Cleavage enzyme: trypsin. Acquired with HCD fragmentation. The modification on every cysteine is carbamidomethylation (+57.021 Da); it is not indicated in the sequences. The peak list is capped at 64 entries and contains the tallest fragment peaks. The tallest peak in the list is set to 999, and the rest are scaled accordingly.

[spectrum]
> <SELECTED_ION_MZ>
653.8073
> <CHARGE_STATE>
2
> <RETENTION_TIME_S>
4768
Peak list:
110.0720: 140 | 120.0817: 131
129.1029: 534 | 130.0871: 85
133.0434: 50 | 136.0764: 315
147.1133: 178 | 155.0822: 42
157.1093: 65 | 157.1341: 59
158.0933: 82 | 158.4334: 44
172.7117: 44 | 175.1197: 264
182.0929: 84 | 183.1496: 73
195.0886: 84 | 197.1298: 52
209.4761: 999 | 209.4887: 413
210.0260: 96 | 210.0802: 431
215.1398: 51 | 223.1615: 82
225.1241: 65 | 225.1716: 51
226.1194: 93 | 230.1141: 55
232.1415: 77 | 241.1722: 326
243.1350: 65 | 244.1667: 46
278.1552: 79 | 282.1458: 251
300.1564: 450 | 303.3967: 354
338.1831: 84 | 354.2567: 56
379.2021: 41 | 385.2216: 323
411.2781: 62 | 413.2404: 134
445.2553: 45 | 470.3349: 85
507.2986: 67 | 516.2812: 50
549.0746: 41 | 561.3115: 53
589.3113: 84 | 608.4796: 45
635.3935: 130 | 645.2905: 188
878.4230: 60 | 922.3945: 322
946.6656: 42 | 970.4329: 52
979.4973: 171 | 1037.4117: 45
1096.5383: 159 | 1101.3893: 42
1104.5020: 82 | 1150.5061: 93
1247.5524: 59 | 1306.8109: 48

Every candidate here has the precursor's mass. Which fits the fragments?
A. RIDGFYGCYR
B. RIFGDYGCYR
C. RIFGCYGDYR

A fits best.

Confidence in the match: 99%
Fragment matches: y1+ 175.1197, y2+ 338.1831, y7+ 922.3945, y8+ 1037.4117, y9+ 1150.5061, b3+ 385.2216, b5+ 589.3113, y1-H2O+ 157.1093, y1-NH3+ 158.0933, parent-NH3++ 645.2905, immonium F 120.0817, immonium C(cam) 133.0434, immonium Y 136.0764